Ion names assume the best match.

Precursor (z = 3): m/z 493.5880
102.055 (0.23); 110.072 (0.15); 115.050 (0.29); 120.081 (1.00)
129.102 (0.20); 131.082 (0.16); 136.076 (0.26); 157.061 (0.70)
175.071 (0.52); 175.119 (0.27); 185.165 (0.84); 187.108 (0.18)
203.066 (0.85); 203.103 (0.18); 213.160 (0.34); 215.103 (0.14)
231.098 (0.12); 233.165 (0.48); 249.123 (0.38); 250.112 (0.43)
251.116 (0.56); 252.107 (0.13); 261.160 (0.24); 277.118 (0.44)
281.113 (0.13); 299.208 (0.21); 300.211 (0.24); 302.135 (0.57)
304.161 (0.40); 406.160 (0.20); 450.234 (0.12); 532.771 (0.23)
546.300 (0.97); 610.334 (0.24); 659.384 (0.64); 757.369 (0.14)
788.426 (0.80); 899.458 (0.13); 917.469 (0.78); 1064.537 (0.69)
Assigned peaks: 120.081 = immonium F, 546.300 = y3, 203.066 = b2, 185.165 = internal VI-CO, 788.426 = y5, 917.469 = y6, 1064.537 = y7, 659.384 = y4, 302.135 = b3, 175.071 = a2, 233.165 = internal IF-CO, 277.118 = internal FE, 304.161 = y2, 249.123 = internal FE-CO, 213.160 = internal VI, 175.119 = y1, 261.160 = internal IF, 532.771 = y7++, 102.055 = immonium E, 406.160 = internal FEE, 187.108 = internal DV-CO, 215.103 = internal DV, 899.458 = y6-H2O, 450.234 = y6-H2O++
Proposed sequence: SDVIFEEIK(gg)ER, probability 99%
Elemental formula: C64H103N17O23
Theoretical neutral mass: 1477.7413 Da
Precursor mass error: +0.6 ppm
Backbone bonds with an ion: 9 of 10
Protein: Non-specific lipid-transfer protein-like 1 (nlt-1, Q23655)
Protein's organism: Caenorhabditis elegans
Observed mass: 1477.742 Da
Stretches of unproven order: S1-D2

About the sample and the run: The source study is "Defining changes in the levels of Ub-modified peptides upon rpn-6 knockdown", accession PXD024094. Origin (species): Caenorhabditis elegans. Worms lysed in urea, trypsin digested, diGly (K-ε-GG) antibody enrichment of Ub-peptides, C18 StageTip cleanup, label-free LC-MS/MS on Q Exactive Plus. Sample conditions: material: whole worms; genotype: wild type; time: day 5 of adulthood; extract: diGly (K-ε-GG) peptide enrichment; treatment: vector RNAi (control). Peptides were produced with trypsin as the protease. Peptide fragmentation: HCD.